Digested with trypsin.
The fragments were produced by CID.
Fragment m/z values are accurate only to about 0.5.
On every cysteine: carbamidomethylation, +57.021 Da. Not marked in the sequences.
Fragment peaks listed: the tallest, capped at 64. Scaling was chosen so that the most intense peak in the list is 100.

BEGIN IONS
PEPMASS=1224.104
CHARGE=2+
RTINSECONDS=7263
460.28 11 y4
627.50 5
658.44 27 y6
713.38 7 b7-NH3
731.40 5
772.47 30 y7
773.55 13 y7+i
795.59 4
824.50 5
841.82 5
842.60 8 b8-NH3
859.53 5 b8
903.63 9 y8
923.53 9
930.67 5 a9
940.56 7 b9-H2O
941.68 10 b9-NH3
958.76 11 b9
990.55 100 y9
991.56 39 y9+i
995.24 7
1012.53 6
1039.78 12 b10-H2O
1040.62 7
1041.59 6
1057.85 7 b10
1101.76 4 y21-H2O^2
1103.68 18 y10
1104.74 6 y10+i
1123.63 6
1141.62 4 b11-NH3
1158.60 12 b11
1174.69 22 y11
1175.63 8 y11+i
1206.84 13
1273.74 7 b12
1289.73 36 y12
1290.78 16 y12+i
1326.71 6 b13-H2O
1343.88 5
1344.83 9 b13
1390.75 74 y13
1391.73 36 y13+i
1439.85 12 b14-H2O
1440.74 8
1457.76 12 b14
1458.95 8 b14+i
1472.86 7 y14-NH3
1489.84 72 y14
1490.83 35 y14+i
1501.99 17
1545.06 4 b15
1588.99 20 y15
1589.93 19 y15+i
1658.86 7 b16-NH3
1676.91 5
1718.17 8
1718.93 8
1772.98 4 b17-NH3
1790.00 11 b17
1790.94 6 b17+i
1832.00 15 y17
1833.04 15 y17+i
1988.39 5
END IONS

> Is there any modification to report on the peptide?
No, there is none to report.

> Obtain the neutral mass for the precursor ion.
The expression (m/z − 1.00728) × 2 evaluates to 2446.193 Da.

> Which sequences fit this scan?
VQSSTLNEVVTDAISMNPTPTDK, 0.99

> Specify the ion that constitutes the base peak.
Peak m/z 990.55 -> y9: the last 9 residues (SMNPTPTDK), charge 1+.